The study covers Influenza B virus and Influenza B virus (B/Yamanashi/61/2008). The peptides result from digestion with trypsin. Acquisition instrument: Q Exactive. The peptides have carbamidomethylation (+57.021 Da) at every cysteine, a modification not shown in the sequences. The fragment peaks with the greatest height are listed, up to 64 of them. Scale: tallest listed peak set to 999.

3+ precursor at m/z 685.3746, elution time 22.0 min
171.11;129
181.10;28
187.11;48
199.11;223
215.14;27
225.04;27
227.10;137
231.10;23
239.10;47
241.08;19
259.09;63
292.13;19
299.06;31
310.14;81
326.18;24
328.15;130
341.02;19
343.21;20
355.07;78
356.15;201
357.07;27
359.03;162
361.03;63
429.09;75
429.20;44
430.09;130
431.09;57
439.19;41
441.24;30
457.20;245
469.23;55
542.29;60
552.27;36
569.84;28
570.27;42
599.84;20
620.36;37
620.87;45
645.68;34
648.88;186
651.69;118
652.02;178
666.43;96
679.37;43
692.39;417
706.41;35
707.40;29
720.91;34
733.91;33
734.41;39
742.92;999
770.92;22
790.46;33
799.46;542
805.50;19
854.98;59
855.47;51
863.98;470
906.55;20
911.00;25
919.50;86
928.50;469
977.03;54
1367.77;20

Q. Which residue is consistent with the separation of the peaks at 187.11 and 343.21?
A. That is a gap of 156.10, so it matches arginine (R) (residue mass 156.10).

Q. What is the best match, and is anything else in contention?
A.
1) TPEEITSGTSGATRPIIRPA 0.99

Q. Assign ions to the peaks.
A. 187.11 (y2+) | 343.21 (y3+) | 666.43 (y6+) | 569.84 (y11++) | 620.36 (y12++) | 648.88 (y13++) | 692.39 (y14++) | 742.92 (y15++) | 799.46 (y16++) | 863.98 (y17++) | 928.50 (y18++) | 977.03 (y19++) | 651.69 (y19+++) | 199.11 (b2+) | 328.15 (b3+) | 457.20 (b4+) | 326.18 (y3-NH3+) | 906.55 (y8-NH3+) | 733.91 (y15-H2O++) | 790.46 (y16-H2O++) | 854.98 (y17-H2O++) | 855.47 (y17-NH3++) | 919.50 (y18-H2O++) | 181.10 (b2-H2O+) | 310.14 (b3-H2O+) | 439.19 (b4-H2O+) | 552.27 (b5-H2O+) | 171.11 (a2+) | 429.20 (a4+) | 679.37 (p-H2O+++) | 215.14 (internal-IT) | 227.10 (internal-PE) | 231.10 (internal-EE-CO) | 241.08 (internal-EE-H2O) | 259.09 (internal-EE) | 356.15 (internal-PEE) | 469.23 (internal-PEEI) | 620.87 (y12++ iso1) | 652.02 (y19+++ iso1) | 734.41 (y15-H2O++ iso1)